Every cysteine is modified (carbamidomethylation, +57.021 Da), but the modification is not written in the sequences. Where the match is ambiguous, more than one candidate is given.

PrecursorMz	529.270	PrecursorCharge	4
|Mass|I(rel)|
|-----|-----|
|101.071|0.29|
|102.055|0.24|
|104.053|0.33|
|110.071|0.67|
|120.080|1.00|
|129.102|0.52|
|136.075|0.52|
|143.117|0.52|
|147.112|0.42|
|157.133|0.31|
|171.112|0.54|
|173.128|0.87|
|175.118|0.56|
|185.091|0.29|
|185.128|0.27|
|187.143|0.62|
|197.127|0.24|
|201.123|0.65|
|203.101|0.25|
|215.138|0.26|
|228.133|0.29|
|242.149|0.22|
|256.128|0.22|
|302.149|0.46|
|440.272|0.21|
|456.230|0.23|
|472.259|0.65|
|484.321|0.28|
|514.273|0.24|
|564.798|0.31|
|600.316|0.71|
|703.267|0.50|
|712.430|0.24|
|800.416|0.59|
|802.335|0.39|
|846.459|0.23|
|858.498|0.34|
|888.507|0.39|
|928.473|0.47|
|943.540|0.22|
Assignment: SPAMSDNVLATVQSCIHKR
Chance of being right: 99%
Modified residues: only the fixed ones
Elemental formula: C87H148N28O29S2
Calculated monoisotopic mass: 2113.0408 Da
Order not shown by the fragments: S1-P2, M4-N7, S14-I16, H17-K18
Identified fragments:
imm. Q: 101.07
imm. M: 104.05
imm. H: 110.07
y1: 175.12
b2: 185.09
a3: 228.13
b3: 256.13
y3: 440.27
y7-NH3^2: 456.23
y8^2: 514.27
y9^2: 564.80
y10^2: 600.32
b7: 703.27
y6: 800.42
b8: 802.34
y7: 928.47

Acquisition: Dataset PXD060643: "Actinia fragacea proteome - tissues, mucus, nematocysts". Species: Actinia fragacea. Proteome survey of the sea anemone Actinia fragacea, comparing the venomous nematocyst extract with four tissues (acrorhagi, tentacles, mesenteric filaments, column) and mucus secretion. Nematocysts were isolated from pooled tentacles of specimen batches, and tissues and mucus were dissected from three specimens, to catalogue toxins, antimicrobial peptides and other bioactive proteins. Conditions of this sample: extract: SDT buffer protein extract, trypsin digest. Digested with trypsin. The peptides were measured on Q Exactive HF.